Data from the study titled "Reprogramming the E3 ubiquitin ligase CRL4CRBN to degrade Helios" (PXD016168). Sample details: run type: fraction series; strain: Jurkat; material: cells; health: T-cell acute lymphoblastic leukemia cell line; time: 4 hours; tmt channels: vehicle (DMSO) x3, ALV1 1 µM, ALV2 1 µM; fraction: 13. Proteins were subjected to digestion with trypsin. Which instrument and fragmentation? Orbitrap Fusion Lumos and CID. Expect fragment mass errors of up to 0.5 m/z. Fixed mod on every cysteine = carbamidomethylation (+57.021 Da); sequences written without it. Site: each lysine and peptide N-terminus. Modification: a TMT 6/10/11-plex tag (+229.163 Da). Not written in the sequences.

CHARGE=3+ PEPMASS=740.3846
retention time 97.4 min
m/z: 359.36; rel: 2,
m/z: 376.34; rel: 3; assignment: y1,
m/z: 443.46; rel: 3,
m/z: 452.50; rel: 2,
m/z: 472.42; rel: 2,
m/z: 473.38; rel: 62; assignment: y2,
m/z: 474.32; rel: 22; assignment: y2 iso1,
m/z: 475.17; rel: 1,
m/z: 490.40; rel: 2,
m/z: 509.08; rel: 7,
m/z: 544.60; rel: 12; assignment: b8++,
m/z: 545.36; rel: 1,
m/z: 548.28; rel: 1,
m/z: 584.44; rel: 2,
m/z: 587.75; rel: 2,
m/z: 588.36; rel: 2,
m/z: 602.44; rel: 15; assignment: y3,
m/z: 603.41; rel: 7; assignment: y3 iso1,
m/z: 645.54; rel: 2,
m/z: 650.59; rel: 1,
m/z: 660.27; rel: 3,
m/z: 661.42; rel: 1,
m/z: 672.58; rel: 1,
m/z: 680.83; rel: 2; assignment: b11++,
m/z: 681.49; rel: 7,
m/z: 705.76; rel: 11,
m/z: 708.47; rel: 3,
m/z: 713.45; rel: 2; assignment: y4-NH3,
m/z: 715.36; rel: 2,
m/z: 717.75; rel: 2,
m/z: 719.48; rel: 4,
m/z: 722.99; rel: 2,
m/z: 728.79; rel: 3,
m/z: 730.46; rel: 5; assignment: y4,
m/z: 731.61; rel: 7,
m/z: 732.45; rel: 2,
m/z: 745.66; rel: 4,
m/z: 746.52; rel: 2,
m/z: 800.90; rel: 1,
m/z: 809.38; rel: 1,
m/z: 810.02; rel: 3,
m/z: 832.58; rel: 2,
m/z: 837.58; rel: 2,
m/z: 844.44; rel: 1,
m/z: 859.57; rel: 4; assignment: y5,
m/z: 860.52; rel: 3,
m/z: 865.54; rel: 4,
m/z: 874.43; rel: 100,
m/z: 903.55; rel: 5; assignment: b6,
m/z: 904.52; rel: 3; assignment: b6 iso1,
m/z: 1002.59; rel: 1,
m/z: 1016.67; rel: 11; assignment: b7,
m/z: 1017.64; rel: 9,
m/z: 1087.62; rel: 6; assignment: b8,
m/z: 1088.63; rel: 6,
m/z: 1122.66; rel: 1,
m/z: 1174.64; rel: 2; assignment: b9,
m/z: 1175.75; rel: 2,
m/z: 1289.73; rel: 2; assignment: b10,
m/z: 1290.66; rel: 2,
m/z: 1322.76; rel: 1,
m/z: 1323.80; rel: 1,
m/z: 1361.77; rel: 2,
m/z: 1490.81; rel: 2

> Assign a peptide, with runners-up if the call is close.
NQCLSAIASDAEQEPK
Match probability: 99%
Other possibilities: none in contention